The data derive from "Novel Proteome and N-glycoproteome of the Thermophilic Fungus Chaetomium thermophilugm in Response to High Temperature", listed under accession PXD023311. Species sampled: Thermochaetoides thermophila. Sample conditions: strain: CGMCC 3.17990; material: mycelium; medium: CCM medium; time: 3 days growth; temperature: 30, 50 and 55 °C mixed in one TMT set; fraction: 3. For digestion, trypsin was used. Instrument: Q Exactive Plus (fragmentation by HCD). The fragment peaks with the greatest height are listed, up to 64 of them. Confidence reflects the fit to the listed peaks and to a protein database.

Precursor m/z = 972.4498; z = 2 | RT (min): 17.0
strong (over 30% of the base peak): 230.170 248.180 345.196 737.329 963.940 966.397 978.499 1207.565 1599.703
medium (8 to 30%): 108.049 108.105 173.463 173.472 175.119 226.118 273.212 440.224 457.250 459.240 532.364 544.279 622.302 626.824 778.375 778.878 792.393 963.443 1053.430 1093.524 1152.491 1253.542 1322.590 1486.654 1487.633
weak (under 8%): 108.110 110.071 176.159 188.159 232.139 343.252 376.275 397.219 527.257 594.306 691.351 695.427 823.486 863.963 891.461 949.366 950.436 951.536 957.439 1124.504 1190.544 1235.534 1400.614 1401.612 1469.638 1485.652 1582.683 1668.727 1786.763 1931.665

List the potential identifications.
1. [TMT6plex]-N[Deamidated]NYDNDSVTFSPQGR (confident, 99%)

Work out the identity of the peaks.
175.119 (y1); 232.139 (y2); 457.250 (y4); 544.279 (y5); 691.351 (y6); 792.393 (y7); 891.461 (y8); 978.499 (y9); 1093.524 (y10); 1207.565 (y11); 1322.590 (y12); 1485.652 (y13); 1599.703 (y14); 345.196 (b1); 459.240 (b2); 622.302 (b3); 737.329 (b4); 966.397 (b6); 1053.430 (b7); 1152.491 (b8); 1253.542 (b9); 1400.614 (b10); 1487.633 (b11); 440.224 (y4-NH3); 527.257 (y5-NH3); 1190.544 (y11-NH3); 1582.683 (y14-NH3); 949.366 (b6-NH3); 1235.534 (b9-H2O); 1469.638 (b11-H2O); 594.306 (a3); 1124.504 (a8); 963.443 (prec-H2O(2+)); 963.940 (prec-NH3(2+)); 226.118 (internal PQ); 230.170 (tag ion); 1401.612 (b10 M+1); 1486.654 (y13 M+1)

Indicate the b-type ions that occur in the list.
b1, b2, b3, b4, b6, b7, b8, b9, b10 and b11.

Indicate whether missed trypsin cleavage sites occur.
No.

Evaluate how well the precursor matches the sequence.
The deviation from the calculated m/z of 972.4503 is -0.5 ppm.